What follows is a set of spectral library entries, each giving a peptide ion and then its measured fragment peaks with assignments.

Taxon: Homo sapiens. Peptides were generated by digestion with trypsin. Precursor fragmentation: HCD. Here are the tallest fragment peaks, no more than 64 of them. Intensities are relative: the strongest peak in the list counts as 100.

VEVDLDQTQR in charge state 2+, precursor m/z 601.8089
[129.10,8]
[134.05,22]
[136.08,12]
[147.11,6]
[175.12,10] = y_1
[183.11,12]
[193.10,20]
[201.12,76] = a_2
[215.10,7] = VD internal
[221.09,6]
[229.12,100] = b_2
[233.11,27]
[243.13,5]
[259.09,12]
[277.09,6]
[294.95,4]
[303.18,6] = y_2
[326.14,7] = EVD-H2O internal
[328.13,7]
[328.19,11] = b_3
[340.15,3]
[344.15,10] = EVD internal
[346.14,5]
[372.18,6]
[385.15,6]
[404.23,11] = y_3
[443.21,6] = b_4
[458.24,3]
[458.74,8]
[490.75,5]
[515.26,3] = y_4-NH3
[532.29,30] = y_4
[543.33,6]
[565.23,9]
[569.29,3]
[570.28,6]
[583.25,9]
[590.31,7]
[591.32,8]
[627.30,3]
[647.31,50] = y_5
[660.31,5]
[678.32,11]
[696.33,19]
[703.40,8]
[704.41,10]
[714.34,11]
[760.40,40] = y_6
[807.37,8]
[825.38,17]
[832.44,7]
[833.45,13]
[843.39,8]
[875.42,80] = y_7
[877.41,5]
[916.48,5]
[918.39,7]
[936.41,20]
[954.42,31]
[972.43,28]
[974.49,92] = y_8
[980.49,8]
[1085.53,6] = y_9-H2O
[1103.54,13] = y_9
Est. probability: 0.99